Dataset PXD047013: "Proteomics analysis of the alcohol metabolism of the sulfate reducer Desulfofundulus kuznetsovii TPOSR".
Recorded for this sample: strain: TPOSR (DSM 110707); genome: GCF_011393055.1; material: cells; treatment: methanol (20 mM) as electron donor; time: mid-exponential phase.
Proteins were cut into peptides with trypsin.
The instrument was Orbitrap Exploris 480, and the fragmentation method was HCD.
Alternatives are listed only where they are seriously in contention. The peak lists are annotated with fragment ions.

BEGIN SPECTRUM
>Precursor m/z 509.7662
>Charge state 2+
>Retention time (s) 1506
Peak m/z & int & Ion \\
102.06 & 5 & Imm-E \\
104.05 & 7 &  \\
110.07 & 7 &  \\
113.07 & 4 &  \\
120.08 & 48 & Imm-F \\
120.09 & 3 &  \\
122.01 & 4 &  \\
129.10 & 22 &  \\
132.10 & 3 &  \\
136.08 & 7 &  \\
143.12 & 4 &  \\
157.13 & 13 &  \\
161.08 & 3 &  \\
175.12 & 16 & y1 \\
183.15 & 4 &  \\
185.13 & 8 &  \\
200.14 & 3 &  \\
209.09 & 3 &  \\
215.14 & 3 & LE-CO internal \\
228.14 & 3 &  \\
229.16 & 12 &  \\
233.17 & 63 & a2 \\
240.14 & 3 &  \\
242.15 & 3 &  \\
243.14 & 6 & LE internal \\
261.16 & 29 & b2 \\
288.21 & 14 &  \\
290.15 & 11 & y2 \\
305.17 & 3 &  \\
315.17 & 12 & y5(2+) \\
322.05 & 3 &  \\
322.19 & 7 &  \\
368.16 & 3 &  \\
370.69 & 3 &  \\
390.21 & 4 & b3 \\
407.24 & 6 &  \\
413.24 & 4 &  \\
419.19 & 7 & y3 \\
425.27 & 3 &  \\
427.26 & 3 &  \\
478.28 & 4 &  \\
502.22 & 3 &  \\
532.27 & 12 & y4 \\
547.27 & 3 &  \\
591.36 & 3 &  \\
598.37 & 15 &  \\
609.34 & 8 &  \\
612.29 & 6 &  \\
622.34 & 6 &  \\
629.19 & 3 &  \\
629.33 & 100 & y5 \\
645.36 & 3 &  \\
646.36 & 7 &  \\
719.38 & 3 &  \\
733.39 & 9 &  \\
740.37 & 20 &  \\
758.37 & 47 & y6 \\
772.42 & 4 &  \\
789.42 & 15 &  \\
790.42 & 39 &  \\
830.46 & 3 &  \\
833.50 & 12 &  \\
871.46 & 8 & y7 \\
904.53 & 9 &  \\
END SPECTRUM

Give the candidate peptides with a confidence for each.
1. FLEPLEDR - 0.99

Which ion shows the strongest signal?
The annotation at m/z 629.33 is y5, which stands for the last 5 residues (PLEDR), charge 1+.